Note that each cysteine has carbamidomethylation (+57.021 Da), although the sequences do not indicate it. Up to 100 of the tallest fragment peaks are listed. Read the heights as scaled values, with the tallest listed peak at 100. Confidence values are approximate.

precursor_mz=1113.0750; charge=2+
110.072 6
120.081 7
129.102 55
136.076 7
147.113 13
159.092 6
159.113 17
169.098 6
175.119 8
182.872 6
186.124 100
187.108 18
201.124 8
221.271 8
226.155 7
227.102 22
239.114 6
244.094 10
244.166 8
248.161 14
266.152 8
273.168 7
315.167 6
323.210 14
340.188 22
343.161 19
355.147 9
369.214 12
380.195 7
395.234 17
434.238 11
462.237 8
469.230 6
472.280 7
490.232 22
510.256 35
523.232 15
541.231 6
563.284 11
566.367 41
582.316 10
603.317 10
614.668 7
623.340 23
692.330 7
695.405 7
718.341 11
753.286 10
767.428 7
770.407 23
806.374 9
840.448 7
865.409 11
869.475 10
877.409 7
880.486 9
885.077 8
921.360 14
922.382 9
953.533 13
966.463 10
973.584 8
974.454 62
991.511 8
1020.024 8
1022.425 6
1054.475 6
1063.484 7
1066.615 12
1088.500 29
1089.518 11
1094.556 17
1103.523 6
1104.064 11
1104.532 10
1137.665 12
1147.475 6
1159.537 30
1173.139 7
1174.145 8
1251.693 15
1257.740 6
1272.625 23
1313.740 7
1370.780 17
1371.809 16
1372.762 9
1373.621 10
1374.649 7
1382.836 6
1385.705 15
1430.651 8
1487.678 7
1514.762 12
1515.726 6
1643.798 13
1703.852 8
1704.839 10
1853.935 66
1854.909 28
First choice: SVGKPIEELLANPANEEWTK
ID confidence: 99%
Modifications: none
Monoisotopic mass: 2224.1376 Da
Explained intensity: 40%
Bonds covered: 17 of 19
Source protein: Alanine--tRNA ligase, mitochondrial (ALA1, P40825)
Measured neutral mass: 2224.135 Da
Residues whose order the peaks leave open: S1-V2, P5-I6
Marked peaks:
y(1)-H2O	129.102
y(1)	147.113
Imm-W	159.092
a(2)	159.113
b(2)-H2O	169.098
b(2)	187.108
y(2)	248.161
internal PIE	340.188
y(3)	434.238
internal PIEE	469.230
y(4)	563.284
internal PIEEL	582.316
y(5)	692.330
b(15)++	767.428
y(6)	806.374
b(8)	840.448
y(7)	877.409
b(9)	953.533
y(8)	974.454
y(17)++	991.511
y(18)++	1020.024
b(10)	1066.615
y(9)	1088.500
precursor-H2O++	1104.064
b(11)	1137.665
y(10)	1159.537
b(12)	1251.693
y(11)	1272.625
y(12)	1385.705
y(13)	1514.762
y(14)	1643.798
y(16)	1853.935

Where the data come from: Origin (species): Saccharomyces cerevisiae. Conditions of this sample: material: affinity-purified protein complexes from cell lysate; medium: YPD rich medium; time: grown to OD600 1.0; extract: anti-FLAG or IgG bead affinity purification, on-bead trypsin digest. Peptides were generated by digestion with trypsin. Instrument = Q Exactive HF; fragmentation = HCD.